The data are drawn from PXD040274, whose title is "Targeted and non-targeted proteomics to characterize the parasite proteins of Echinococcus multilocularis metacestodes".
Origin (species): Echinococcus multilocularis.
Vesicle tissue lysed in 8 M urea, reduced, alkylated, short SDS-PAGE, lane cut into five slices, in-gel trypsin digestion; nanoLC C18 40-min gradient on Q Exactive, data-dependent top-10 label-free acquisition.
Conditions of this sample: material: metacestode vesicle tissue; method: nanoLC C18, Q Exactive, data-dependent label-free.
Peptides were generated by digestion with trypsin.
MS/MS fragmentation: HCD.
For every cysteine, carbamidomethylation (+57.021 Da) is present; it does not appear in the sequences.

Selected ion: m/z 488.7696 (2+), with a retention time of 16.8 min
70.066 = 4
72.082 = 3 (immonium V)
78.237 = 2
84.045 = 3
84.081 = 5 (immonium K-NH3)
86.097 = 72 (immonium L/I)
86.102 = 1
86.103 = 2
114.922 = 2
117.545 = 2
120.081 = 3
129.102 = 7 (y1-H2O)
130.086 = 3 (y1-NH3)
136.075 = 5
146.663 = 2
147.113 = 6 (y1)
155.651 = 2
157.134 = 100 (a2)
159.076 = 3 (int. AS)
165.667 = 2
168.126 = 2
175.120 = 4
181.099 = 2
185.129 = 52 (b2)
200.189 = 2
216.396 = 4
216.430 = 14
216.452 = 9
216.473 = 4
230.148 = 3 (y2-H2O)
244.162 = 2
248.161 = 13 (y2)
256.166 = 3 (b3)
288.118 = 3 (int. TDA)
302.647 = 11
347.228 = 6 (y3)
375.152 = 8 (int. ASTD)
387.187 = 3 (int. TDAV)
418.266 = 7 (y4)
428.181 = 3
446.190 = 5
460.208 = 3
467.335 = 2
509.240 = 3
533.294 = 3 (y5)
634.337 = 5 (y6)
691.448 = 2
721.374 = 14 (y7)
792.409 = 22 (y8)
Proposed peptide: ALASTDAVTK, confident
Calculated monoisotopic mass: 975.5237 Da
Error: +1.0 ppm
Cleavages seen: 8 of 9
Source protein: Sj ts4 protein (EmuJ_000393000, A0A068XWY5)
Residues: 74-83
Order not shown by the fragments: A1-L2